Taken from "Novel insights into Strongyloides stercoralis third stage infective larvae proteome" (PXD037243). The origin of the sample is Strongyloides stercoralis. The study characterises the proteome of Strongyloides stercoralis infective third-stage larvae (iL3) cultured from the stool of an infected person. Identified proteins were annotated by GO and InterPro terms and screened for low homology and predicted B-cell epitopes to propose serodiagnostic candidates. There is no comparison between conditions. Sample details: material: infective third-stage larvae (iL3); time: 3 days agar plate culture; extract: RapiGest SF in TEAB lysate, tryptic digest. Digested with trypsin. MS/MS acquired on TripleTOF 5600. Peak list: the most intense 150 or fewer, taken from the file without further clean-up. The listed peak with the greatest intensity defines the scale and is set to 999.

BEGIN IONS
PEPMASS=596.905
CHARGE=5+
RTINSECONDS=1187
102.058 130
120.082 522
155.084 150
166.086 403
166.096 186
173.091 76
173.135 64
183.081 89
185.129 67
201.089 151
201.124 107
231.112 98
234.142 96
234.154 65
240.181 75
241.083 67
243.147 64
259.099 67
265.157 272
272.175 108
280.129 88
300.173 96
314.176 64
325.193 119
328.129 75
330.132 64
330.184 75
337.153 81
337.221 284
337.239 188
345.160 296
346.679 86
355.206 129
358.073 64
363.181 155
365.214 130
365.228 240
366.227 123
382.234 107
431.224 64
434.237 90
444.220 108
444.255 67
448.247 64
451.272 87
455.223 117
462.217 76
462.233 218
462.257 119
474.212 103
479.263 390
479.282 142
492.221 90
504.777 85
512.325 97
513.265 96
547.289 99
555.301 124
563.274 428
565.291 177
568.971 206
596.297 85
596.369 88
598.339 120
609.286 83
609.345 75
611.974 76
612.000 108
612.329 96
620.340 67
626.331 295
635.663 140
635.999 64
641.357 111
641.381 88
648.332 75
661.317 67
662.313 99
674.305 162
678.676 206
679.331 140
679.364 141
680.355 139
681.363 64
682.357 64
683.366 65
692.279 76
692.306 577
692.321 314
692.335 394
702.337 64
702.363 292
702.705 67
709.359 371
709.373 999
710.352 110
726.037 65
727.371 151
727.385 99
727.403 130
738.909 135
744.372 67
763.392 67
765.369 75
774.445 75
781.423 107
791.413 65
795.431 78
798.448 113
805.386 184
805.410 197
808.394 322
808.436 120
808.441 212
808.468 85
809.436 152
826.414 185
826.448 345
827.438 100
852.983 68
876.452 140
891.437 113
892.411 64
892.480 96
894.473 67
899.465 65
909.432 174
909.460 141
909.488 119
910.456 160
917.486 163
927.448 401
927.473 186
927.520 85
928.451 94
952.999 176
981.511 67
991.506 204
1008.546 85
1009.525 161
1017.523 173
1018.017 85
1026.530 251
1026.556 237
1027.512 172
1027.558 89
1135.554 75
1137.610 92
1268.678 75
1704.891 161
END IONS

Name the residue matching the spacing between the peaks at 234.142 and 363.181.
gap=129.039; residue=glutamate (E); residue mass=129.043

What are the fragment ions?
234.142 = y2, 363.181 = y3, 492.221 = y4, 563.274 = y5, 692.306 = y6, 805.386 = y7, 512.325 = b4, 641.357 = b5, 300.173 = b7(3+), 1268.678 = b10, 738.909 = b12(2+), 795.431 = b13(2+), 1704.891 = b14, 568.971 = b14(3+), 917.486 = b15(2+), 611.974 = b15(3+), 952.999 = b16(2+), 635.663 = b16(3+), 1017.523 = b17(2+), 678.676 = b17(3+), 702.363 = b18(3+), 726.037 = b19(3+), 173.091 = y3-H2O(2+), 474.212 = y4-H2O, 674.305 = y6-H2O, 1009.525 = b8-H2O, 626.331 = b10-NH3(2+), 330.132 = internal EAE, 635.999 = b16(3+) isotope, 1018.017 = b17(2+) isotope

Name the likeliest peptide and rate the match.
1. RLEIEKEELQHALDEAEAALEAEESK (prob. 0.99)

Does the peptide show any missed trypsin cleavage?
n = 2; after R1 and K6.

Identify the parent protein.
Myosin-3 (A0AAF5I395), residues 1554 to 1579 (shared; other genes: 1).

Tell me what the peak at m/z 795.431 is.
m/z 795.431 represents b13(2+), namely the first 13 residues (RLEIEKEELQHAL), charge 2+.